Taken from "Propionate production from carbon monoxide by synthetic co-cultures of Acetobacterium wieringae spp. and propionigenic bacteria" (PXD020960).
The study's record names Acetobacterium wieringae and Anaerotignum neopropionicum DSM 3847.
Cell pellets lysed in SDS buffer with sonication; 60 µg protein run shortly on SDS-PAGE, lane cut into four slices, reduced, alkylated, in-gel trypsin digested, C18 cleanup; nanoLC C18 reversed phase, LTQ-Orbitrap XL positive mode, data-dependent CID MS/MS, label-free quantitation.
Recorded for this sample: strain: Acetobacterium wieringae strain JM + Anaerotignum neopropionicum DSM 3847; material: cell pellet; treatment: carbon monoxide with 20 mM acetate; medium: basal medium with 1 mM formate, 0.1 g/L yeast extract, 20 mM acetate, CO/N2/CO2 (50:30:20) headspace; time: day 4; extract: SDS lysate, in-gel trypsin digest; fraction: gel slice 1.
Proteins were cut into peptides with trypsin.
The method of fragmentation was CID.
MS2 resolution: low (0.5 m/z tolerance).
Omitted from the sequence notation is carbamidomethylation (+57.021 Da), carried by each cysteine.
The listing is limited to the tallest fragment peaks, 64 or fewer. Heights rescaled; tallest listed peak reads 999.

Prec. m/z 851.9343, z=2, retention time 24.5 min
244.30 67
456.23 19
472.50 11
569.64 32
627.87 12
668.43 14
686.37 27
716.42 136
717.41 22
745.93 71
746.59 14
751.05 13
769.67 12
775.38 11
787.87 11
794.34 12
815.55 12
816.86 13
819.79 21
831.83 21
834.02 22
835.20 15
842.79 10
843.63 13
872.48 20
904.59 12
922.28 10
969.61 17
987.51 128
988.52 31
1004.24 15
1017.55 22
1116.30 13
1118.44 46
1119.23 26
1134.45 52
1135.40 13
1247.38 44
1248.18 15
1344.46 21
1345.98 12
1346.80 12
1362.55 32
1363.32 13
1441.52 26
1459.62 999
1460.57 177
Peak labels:
* 244.30 = y2 +PK
* 716.42 = y6
* 1017.55 = y9 +GED
* 1118.44 = y10 +T
* 1247.38 = y11 +E
* 1362.55 = y12 +D
* 745.93 = y13(2+) +K
* 686.37 = b6
* 872.48 = b8 +GE
* 987.51 = b9 +D
* 1134.45 = b10 +F
* 1459.62 = b13 +PLD
* 1441.52 = b13-18
* 717.41 = y6 iso1
* 988.52 = b9 iso1
* 1135.40 = b10 iso1
* 1248.18 = y11 iso1
* 1460.57 = b13 iso1
ID: IVKDETGEDFPLDPK - 99%
Elemental formula: C76H119N17O27
Intensity explained: 81%
Bonds covered: 9 of 14
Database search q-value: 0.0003
Observed mass: 1701.854 Da